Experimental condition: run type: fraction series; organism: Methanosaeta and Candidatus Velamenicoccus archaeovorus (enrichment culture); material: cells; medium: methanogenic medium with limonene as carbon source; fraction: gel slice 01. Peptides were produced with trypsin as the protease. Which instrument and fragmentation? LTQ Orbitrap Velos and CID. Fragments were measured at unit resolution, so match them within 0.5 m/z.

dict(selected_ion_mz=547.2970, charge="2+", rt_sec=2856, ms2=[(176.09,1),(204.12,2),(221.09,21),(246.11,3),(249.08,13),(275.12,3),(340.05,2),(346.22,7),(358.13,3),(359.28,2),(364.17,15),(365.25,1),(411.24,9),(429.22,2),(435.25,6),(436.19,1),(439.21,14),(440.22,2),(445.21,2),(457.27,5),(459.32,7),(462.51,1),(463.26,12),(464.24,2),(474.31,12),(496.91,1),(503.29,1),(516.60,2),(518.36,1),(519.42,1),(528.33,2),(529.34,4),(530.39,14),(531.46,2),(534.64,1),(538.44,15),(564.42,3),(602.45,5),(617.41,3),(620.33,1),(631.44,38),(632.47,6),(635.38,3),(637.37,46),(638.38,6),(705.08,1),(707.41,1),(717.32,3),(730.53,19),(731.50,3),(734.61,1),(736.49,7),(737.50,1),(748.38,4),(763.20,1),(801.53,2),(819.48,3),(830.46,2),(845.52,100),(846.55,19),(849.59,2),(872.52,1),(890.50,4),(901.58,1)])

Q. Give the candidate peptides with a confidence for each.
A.
1. M[+15.9949]TDKKDLVK | 95%

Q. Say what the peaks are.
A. 221.09 -> a2; 246.11 -> y2; 249.08 -> b2; 346.22 -> b3-H2O; 359.28 -> y3; 364.17 -> b3; 365.25 -> b3 M+1; 457.27 -> y4-NH3; 474.31 -> y4; 538.44 -> precursor-H2O++; 602.45 -> y5; 717.32 -> b6-H2O; 730.53 -> y6; 731.50 -> y6 M+1; 830.46 -> b7-H2O; 845.52 -> y7; 846.55 -> y7 M+1

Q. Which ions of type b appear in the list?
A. b2 and b3.

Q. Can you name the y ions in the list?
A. y2, y3, y4, y5, y6 and y7.